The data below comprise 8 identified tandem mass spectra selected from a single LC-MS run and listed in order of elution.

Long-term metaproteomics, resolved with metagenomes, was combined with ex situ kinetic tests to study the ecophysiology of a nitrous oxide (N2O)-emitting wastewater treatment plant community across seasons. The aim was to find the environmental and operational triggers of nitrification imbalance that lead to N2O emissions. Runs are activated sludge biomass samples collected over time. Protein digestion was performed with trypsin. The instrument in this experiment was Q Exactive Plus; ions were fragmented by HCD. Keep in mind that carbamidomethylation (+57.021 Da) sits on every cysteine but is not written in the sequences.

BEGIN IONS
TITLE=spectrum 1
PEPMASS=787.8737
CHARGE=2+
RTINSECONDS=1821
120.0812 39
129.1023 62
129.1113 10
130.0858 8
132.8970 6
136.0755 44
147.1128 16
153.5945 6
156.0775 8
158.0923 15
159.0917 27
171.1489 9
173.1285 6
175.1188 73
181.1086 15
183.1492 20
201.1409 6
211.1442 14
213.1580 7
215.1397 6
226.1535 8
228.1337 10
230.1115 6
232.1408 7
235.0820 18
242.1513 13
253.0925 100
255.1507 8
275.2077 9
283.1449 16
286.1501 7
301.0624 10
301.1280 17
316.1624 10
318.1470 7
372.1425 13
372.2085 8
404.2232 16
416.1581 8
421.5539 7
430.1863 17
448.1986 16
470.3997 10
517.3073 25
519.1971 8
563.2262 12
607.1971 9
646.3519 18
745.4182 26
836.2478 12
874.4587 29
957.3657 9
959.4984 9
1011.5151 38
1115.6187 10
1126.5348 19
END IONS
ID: FYHDHEVEIATGR at M+1 (near certain)
Monoisotopic mass: 1572.7321 Da
Matched peaks:
120.0812,Imm-F
136.0755,Imm-Y
158.0923,y(1)-NH3+
175.1188,y(1)+
230.1115,int ATG
232.1408,y(2)+
253.0925,int HD
283.1449,a(2)+
301.1280,int YH
316.1624,y(3)-NH3+
404.2232,y(4)+
416.1581,int YHD
430.1863,b(3)-H2O+
448.1986,b(3)+
517.3073,y(5)+
519.1971,int HDHE
563.2262,b(4)+
646.3519,y(6)+
745.4182,y(7)+
874.4587,y(8)+
1011.5151,y(9)+
1126.5348,y(10)+

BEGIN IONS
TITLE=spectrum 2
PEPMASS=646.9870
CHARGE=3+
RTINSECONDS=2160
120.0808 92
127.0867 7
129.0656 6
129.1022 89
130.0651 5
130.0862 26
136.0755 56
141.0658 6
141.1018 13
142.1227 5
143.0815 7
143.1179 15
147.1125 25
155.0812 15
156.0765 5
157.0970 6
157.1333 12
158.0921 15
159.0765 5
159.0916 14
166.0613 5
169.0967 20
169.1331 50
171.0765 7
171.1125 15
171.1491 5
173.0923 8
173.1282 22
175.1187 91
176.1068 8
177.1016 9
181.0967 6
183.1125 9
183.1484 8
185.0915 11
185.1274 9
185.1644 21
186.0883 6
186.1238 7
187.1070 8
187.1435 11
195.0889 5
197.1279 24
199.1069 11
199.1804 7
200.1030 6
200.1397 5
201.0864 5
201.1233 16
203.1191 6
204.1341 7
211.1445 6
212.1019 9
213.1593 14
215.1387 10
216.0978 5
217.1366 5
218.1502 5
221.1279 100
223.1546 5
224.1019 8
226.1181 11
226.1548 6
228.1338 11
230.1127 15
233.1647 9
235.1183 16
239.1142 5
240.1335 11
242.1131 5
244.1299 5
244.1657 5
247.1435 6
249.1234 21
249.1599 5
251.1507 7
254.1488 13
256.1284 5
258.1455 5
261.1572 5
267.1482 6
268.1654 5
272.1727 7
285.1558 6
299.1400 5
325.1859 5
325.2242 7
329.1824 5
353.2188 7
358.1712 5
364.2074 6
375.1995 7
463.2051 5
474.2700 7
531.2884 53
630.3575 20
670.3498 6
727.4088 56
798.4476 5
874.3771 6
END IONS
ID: TFSTPHGGGGPGSAPVGVAER at M+1 (very likely)
Monoisotopic mass: 1936.9391 Da
Matched peaks:
120.0808,Imm-F
158.0921,y(1)-NH3+
175.1187,y(1)+
212.1019,int GGP
216.0978,int GSA
221.1279,a(2)+
224.1019,int PGS-H2O
228.1338,int GVA
242.1131,int PGS
249.1234,b(2)+
254.1488,int PVG
256.1284,int SAP
268.1654,int APV
325.1859,int APVG
353.2188,int PVGV
358.1712,y(3)-NH3+
364.2074,y(7)++
375.1995,y(3)+
463.2051,int PHGGGG
474.2700,y(4)+
531.2884,y(5)+
630.3575,y(6)+
727.4088,y(7)+
798.4476,y(8)+

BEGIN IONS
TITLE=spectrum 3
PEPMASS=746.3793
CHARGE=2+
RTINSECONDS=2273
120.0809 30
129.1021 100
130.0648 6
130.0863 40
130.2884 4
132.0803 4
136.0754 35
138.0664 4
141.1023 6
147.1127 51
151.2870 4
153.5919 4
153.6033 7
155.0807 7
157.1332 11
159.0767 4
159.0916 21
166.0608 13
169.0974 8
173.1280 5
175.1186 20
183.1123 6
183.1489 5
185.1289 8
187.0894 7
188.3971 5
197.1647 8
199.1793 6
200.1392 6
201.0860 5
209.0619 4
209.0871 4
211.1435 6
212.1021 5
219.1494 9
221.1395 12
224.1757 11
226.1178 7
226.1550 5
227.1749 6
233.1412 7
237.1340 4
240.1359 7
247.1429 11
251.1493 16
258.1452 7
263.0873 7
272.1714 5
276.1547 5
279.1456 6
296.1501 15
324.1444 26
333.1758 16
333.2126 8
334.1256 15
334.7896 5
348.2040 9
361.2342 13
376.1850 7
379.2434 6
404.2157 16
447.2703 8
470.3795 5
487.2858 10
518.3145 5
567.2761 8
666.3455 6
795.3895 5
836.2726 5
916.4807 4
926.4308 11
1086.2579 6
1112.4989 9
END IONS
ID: KIHWMEVYAGEK at M+1 (near certain)
Monoisotopic mass: 1489.7388 Da
Matched peaks:
129.1021,y(1)-H2O+
130.0863,y(1)-NH3+
136.0754,Imm-Y
147.1127,y(1)+
159.0916,Imm-W
224.1757,b(2)-H2O+
258.1452,y(2)-H2O+
276.1547,y(2)+
333.1758,y(3)+
361.2342,b(3)-H2O+
379.2434,b(3)+
404.2157,y(4)+
567.2761,y(5)+
666.3455,y(6)+
795.3895,y(7)+
926.4308,y(8)+
1112.4989,y(9)+

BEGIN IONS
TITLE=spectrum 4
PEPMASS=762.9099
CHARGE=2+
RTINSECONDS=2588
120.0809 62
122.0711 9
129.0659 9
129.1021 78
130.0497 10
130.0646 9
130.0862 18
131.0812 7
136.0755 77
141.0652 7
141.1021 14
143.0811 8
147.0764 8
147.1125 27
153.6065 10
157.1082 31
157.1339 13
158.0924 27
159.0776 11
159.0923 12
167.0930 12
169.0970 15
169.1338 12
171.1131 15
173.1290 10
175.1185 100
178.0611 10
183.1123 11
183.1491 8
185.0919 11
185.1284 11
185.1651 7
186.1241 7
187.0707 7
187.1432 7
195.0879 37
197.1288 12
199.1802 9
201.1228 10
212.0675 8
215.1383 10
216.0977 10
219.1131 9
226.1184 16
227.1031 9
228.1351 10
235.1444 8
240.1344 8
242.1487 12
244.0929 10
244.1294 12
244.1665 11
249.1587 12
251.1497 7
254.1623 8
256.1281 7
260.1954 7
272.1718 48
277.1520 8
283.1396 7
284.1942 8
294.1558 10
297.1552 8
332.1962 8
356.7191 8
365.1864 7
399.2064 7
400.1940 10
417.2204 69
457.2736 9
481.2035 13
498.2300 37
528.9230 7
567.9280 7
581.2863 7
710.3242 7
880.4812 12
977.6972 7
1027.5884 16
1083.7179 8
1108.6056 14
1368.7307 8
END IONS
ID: RPEDGIVLIDQNR (near certain)
Monoisotopic mass: 1523.8056 Da
Matched peaks:
157.1082,y(1)-H2O+
158.0924,y(1)-NH3+
175.1185,y(1)+
254.1623,b(2)+
365.1864,b(3)-H2O+
399.2064,y(3)-H2O+
400.1940,y(3)-NH3+
417.2204,y(3)+
481.2035,b(4)-NH3+
498.2300,b(4)+
880.4812,b(8)+
1027.5884,y(9)+
1108.6056,b(10)+
1368.7307,y(12)+

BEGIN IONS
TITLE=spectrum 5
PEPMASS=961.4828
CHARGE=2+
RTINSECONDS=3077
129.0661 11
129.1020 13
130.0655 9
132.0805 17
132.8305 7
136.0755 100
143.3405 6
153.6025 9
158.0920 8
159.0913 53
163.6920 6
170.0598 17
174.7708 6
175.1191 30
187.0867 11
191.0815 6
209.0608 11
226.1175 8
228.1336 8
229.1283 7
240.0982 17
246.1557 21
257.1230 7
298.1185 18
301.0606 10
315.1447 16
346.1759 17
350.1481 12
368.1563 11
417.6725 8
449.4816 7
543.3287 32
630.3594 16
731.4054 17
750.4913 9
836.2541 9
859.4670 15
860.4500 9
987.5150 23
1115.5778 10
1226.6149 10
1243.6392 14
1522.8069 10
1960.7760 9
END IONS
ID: LSYWQQQGAQTSPTVAR at M+1 (near certain)
Monoisotopic mass: 1919.9490 Da
Matched peaks:
129.0661,int GA
136.0755,Imm-Y
158.0920,y(1)-NH3+
159.0913,Imm-W
175.1191,y(1)+
229.1283,y(2)-NH3+
246.1557,y(2)+
257.1230,int QQ
315.1447,int WQ
346.1759,b(3)-H2O+
350.1481,int YW
543.3287,y(5)+
630.3594,y(6)+
731.4054,y(7)+
859.4670,y(8)+
987.5150,y(10)+
1115.5778,y(11)+
1226.6149,y(12)-NH3+
1243.6392,y(12)+

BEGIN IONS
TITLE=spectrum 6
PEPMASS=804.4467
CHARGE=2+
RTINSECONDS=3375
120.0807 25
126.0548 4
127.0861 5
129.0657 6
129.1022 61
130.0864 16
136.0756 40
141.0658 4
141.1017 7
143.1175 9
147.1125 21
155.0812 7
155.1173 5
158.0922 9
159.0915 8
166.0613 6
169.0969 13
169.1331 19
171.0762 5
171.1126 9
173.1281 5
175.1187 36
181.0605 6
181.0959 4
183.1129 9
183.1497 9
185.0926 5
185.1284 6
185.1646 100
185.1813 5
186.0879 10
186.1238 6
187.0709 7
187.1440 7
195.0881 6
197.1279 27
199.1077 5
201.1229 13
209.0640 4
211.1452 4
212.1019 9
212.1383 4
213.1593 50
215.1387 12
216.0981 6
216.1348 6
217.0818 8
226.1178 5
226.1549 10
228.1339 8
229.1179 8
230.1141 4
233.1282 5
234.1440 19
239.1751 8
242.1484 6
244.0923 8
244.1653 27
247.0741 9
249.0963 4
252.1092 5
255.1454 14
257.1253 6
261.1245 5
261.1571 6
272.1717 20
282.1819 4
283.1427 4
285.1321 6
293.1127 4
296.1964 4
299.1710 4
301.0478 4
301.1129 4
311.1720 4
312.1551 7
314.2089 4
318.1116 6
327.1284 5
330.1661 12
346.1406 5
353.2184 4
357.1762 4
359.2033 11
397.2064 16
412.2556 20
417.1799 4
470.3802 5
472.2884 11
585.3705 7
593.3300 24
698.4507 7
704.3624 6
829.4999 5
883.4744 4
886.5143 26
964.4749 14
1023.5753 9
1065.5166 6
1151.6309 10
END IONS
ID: VLGGEGAHGMLILSPR at M+1 (near certain)
Monoisotopic mass: 1605.8661 Da
Matched peaks:
158.0922,y(1)-NH3+
175.1187,y(1)+
185.1646,a(2)+
213.1593,b(2)+
228.1339,int LGG
244.0923,int GGE
255.1454,y(2)-NH3+
272.1717,y(2)+
296.1964,int ILS-H2O
301.1129,int GGEG
314.2089,int ILS
357.1762,int LGGE
359.2033,y(3)+
472.2884,y(4)+
585.3705,y(5)+
698.4507,y(6)+
829.4999,y(7)+
886.5143,y(8)+
1023.5753,y(9)+
1151.6309,y(11)+

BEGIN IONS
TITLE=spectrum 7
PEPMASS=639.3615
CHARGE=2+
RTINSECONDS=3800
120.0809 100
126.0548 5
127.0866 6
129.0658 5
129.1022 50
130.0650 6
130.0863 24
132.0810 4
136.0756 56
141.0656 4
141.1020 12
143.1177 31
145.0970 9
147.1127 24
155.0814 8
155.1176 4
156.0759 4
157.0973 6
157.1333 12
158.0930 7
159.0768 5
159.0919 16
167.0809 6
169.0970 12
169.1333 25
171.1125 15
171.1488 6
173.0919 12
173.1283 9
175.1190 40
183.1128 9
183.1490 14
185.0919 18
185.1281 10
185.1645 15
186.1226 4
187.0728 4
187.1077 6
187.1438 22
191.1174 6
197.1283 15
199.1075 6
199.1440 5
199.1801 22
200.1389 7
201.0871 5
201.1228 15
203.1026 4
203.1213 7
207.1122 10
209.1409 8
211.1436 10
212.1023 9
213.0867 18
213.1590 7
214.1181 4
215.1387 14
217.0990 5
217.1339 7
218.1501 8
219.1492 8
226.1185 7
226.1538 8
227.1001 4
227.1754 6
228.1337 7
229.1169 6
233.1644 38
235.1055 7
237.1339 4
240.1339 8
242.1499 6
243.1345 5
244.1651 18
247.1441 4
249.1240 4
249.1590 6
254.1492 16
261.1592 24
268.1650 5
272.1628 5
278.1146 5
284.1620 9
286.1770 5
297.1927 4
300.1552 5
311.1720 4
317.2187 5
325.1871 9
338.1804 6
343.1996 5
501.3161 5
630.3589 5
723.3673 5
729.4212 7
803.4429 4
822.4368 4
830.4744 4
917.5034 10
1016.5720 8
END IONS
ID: IFVSTVEQVVR at M+1 (very likely)
Monoisotopic mass: 1275.7187 Da
Matched peaks:
120.0809,Imm-F
158.0930,y(1)-NH3+
175.1190,y(1)+
233.1644,a(2)+
261.1592,b(2)+
501.3161,y(4)+
630.3589,y(5)+
729.4212,y(6)+
830.4744,y(7)+
917.5034,y(8)+
1016.5720,y(9)+

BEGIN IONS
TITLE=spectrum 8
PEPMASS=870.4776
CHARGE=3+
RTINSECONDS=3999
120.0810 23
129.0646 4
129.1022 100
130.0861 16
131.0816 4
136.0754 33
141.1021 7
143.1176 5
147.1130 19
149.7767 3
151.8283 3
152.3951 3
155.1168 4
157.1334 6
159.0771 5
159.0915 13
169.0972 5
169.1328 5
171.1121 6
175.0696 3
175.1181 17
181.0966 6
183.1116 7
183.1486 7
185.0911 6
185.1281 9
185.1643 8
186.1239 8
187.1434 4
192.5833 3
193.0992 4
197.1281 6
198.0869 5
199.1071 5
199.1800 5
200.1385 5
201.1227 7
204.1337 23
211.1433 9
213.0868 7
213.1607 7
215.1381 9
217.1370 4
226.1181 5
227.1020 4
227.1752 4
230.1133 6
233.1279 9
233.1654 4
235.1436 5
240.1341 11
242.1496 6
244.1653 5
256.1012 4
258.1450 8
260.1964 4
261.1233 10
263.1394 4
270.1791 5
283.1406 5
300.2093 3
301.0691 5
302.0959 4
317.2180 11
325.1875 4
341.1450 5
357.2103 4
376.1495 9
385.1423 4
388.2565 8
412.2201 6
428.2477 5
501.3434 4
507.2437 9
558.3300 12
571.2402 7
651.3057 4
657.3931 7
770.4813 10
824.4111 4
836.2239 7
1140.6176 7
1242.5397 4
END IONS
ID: KTASGIVIPDSAAEKPDQGEILAIGK at M+1 (very likely)
Monoisotopic mass: 2607.4119 Da
Matched peaks:
129.1022,y(1)-H2O+
130.0861,y(1)-NH3+
147.1130,y(1)+
186.1239,y(2)-H2O+
204.1337,y(2)+
317.2180,y(3)+
388.2565,y(4)+
501.3434,y(5)+
558.3300,b(6)+
657.3931,b(7)+
770.4813,b(8)+
1140.6176,b(12)+